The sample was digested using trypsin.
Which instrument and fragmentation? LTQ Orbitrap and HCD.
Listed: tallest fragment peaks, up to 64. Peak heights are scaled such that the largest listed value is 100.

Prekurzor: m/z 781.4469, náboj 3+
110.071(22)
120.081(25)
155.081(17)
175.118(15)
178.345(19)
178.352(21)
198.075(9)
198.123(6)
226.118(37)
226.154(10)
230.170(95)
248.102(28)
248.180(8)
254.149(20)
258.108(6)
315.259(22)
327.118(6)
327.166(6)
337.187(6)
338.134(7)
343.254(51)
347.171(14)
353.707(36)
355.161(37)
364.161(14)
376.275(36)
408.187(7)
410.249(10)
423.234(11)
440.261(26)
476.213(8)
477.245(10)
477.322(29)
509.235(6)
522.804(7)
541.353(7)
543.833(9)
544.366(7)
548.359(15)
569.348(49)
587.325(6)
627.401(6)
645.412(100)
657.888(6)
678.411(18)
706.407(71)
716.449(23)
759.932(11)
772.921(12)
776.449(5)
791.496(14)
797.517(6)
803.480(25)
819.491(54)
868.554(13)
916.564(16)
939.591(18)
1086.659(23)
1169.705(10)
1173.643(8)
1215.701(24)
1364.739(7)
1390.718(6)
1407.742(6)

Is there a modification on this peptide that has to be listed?
Yes, the following: a TMT 6/10/11-plex tag on the N-terminus and a TMT 6/10/11-plex tag on K18.

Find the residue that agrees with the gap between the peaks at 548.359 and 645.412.
Taking the difference yields 97.053, in agreement with proline (P), residue mass 97.053.

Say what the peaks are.
376.275 y1 +K(+229.16) | 477.322 y2 +T | 548.359 y3 +A | 645.412 y4 +P | 716.449 y5 +A | 803.480 y6 +S | 916.564 y7 +L | 1169.705 y10 +PGV | 343.254 b1 +(+229.16)-I | 569.348 b3 +PE | 706.407 b4 +H | 353.707 b4++ | 819.491 b5 +L | 410.249 b5++ | 522.804 b7++ +PQ | 1173.643 b8 +E | 587.325 b8++ | 627.401 y4-H2O | 315.259 a1 | 541.353 a3 | 678.411 a4 | 791.496 a5 | 155.081 PG internal | 198.123 PQ-CO internal | 226.118 PQ internal | 254.149 PGV internal | 258.108 QE internal | 327.166 SAPA internal | 355.161 PQE internal | 364.161 PEH internal | 477.245 PEHL internal | 509.235 PQEPG internal | 110.071 imm H | 230.170 cleaved tag

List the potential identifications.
{"(+229.16)-IPEHLPQEPGVLSAPATK(+229.16)": "highly likely, 90%"}